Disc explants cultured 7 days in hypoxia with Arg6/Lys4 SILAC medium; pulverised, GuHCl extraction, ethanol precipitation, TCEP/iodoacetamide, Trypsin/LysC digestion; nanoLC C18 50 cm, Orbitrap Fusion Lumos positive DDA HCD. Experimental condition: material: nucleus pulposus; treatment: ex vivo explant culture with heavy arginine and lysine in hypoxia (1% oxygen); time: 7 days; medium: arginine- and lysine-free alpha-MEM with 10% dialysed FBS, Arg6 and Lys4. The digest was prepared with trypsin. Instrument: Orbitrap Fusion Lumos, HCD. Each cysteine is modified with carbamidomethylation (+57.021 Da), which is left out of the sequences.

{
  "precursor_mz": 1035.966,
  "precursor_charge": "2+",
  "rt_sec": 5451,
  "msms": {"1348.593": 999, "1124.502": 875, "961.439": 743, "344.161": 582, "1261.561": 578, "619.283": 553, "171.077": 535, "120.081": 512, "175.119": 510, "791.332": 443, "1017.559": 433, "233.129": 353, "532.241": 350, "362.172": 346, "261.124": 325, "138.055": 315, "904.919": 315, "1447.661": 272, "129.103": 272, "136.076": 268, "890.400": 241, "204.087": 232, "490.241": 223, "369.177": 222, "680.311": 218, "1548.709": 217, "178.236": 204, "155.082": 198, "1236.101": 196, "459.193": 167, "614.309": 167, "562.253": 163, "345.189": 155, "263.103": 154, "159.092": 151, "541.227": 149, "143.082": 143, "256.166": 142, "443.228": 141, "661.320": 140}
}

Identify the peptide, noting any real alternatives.
FDPYTVSHYAVGDEWER
ID confidence: 0.99

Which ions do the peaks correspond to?
y1	175.119
y3	490.241
y4	619.283
y6	791.332
y7	890.400
y8	961.439
y9	1124.502
y10	1261.561
y11	1348.593
y12	1447.661
y13	1548.709
y15^2	904.919
b2	263.103
PY-CO internal	233.129
PY internal	261.124
PYT-H2O internal	344.161
PYT internal	362.172
immonium F	120.081
immonium Y	136.076
immonium W	159.092